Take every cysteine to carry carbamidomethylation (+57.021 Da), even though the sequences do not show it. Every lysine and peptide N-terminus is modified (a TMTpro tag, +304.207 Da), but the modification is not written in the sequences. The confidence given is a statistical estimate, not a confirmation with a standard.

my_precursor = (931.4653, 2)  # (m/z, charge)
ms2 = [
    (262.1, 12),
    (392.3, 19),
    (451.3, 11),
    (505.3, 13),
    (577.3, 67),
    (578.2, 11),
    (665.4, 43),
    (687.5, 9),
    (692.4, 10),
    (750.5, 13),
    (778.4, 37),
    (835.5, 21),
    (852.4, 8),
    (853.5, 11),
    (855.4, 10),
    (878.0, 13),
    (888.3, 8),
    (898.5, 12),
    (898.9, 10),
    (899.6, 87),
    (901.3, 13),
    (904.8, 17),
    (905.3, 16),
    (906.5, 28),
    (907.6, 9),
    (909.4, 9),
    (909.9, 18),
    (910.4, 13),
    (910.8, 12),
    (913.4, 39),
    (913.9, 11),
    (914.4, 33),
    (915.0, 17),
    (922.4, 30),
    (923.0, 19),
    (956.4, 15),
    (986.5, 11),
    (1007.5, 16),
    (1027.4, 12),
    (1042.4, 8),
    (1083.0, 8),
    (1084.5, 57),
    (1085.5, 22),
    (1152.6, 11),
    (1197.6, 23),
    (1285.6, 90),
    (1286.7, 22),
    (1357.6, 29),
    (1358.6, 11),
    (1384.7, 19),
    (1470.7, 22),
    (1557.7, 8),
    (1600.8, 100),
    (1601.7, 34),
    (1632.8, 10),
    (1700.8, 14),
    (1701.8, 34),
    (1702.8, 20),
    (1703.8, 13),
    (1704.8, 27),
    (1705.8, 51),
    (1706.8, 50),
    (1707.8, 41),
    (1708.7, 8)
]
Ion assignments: 262.1 -> y(2); 577.3 -> y(5); 692.4 -> y(6); 855.4 -> y(7); 956.4 -> y(8); 1027.4 -> y(9); 1084.5 -> y(10); 1197.6 -> y(11); 1357.6 -> y(12); 1470.7 -> y(13); 392.3 -> b(1); 505.3 -> b(2); 665.4 -> b(3); 778.4 -> b(4); 835.5 -> b(5); 906.5 -> b(6); 1007.5 -> b(7); 1285.6 -> b(9); 1384.7 -> b(10); 1600.8 -> b(12); 1152.6 -> b(8)-H2O; 750.5 -> a(4); 922.4 -> parent-H2O++; 578.2 -> y(5) isotope; 907.6 -> b(6) isotope; 1085.5 -> y(10) isotope; 1286.7 -> b(9) isotope; 1358.6 -> y(12) isotope; 1601.7 -> b(12) isotope
Ranking:
1) SLCIGATYDVTDSR, confident, 99%
Chemical formula: C72[13C]7H129N19[15N]2O28S; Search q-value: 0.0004; Taxon: Homo sapiens; Order not shown by the fragments: T11-D12, S13-R14

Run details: Organism of origin: Homo sapiens. The sample: strain: Ramos; material: cells; extract: streptavidin enrichment of probe-labelled proteins (protein-directed ABPP); method: TMT multiplex, MS3, Orbitrap; multiplexed conditions: DMSO or competitors FWG-1A, FWG-1B, FWG-2A, FWG-2B (50 µM, 3 h) followed by alkyne probes FWG-3A, FWG-3B, FWG-4A, FWG-4B (10 µM, 1 h); fraction: 07. The proteins underwent trypsin digestion. Fragmentation type: CID. Fragment masses are of low resolution, good to about 0.5 m/z.